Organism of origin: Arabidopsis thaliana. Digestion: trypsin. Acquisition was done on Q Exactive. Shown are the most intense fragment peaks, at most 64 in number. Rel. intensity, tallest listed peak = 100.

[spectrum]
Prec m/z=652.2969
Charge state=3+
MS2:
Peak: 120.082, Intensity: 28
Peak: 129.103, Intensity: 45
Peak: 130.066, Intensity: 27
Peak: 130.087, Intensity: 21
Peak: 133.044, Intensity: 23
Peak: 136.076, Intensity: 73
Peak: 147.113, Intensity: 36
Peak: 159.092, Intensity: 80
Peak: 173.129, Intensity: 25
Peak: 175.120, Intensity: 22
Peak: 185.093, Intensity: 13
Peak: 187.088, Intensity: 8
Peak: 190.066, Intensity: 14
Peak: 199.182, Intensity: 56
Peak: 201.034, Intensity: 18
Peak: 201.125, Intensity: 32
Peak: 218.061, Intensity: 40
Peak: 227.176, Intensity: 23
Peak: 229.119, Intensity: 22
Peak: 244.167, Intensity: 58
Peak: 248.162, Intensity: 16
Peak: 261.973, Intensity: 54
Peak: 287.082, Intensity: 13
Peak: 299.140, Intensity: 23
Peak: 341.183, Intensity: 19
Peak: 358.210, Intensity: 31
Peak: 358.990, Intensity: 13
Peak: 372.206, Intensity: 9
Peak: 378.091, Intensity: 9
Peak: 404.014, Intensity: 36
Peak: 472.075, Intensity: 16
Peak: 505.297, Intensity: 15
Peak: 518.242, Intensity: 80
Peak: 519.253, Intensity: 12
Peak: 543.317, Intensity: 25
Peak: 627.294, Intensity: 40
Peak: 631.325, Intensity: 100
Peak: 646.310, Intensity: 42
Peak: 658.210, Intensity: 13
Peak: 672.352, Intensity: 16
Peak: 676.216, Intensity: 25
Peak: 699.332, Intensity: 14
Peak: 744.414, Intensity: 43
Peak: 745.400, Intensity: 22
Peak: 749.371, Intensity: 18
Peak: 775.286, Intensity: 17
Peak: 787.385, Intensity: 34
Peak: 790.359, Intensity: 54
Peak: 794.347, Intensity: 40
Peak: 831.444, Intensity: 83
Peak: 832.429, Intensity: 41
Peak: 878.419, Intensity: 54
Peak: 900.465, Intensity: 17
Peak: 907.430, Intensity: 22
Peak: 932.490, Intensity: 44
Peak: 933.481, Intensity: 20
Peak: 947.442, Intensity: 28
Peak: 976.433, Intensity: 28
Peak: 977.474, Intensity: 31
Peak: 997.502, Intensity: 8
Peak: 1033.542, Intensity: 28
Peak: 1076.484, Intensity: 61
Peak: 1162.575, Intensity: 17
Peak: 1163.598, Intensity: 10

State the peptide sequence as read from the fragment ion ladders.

Charge 3+ and m/z 652.2969 put the neutral mass of the precursor at 1953.869 Da.

Reading the y ions from the C-terminus, with water plus a proton (19.018) as the start:
y1 147.113: +128.095 = K
y2 244.167: +97.054 = P
y3 358.210: +114.043 = N
y4 518.242: +160.032 = C(+57.02)
y5 631.325: +113.083 = L/I
y6 744.414: +113.089 = L/I
y7 831.444: +87.030 = S
y8 932.490: +101.046 = T
y9 1033.542: +101.052 = T
y10 1162.575: +129.033 = E
Beyond the last y ion, up to the whole peptide (MH+): 792.30 = a gap of unknown composition

Start at 1.007 (a proton) and follow the b series from the N-terminus:
b2 218.061: +217.054 = perhaps C(+57.02) + G (order unknown)
b3 378.091: +160.030 = C(+57.02)

Joining the ladders at b 378.091 and y 1162.575: 415.22 = a gap of unknown composition

From these steps alone: <gap 217.054>C[Carbamidomethyl]<gap 415.22>ETTSLLC[Carbamidomethyl]NPK. L is written for L/I.

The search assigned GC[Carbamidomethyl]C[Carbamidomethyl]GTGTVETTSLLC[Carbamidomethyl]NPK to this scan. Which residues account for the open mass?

GC[Carbamidomethyl] accounts for the 217.054 gap (calc. 217.052).
GTGTV accounts for the 415.22 gap (calc. 415.207).
The whole peptide comes to 1953.859 Da, against 1953.869 measured.

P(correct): 0.99
Annotation: 631.325 is y5+, 831.444 is y7+, 518.242 is y4+, 244.167 is y2+, 129.103 is y1-H2O+, 932.490 is y8+, 744.414 is y6+, 218.061 is b2+, 147.113 is y1+, 358.210 is y3+, 1033.542 is y9+, 676.216 is b7-H2O+, 133.044 is C(cam) immonium, 130.087 is y1-NH3+, 341.183 is y3-NH3+, 1162.575 is y10+, 775.286 is b8-H2O+, 190.066 is a2+, 378.091 is b3+